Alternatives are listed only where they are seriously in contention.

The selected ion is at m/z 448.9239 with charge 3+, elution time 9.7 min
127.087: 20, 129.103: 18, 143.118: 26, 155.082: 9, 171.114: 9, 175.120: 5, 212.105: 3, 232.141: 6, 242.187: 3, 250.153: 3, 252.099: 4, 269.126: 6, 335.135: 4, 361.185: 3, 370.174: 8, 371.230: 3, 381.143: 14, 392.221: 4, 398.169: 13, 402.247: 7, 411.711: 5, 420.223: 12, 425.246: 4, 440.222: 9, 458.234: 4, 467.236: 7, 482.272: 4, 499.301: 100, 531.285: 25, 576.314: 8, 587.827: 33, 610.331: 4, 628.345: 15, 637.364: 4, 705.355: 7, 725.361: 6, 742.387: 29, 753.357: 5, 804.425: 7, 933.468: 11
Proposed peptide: AVLKEVEKSEGR
Estimated confidence: almost certain, 99%
Modified residues: none; Calculated monoisotopic mass: 1343.7409 Da; Precursor mass error: +6.7 ppm; Share of listed intensity explained: 36%; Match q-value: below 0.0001; Measured neutral mass: 1343.750 Da
Explained peaks: y1 +R (175.120), y2 +G (232.141), y3 +E (361.185), y5 +KS (576.314), y6 +E (705.355), y7 +V (804.425), y8 +E (933.468), y8++ (467.236), y9++ +K (531.285), y10++ +L (587.827), y10+++ (392.221), y11++ +V (637.364), y11+++ (425.246), b2 +AV (171.114), y8-H2O++ (458.234), a2 (143.118), internal LKE (371.230)
Probable co-eluting peptide: GPNEPGGIR/2 at m/z 448.74, with b2 (155.082), b3 (269.126), b4 (398.169), y4 (402.247), y5 (499.301), y6 (628.345), y7 (742.387)

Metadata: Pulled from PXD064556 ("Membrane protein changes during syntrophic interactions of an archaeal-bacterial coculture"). Species listed for the study: Nitratidesulfovibrio vulgaris str. Hildenborough and Methanococcus maripaludis S2. The enzyme used for digestion was trypsin. The peptide ions were fragmented by HCD; the mass spectrometer was Orbitrap Exploris 480.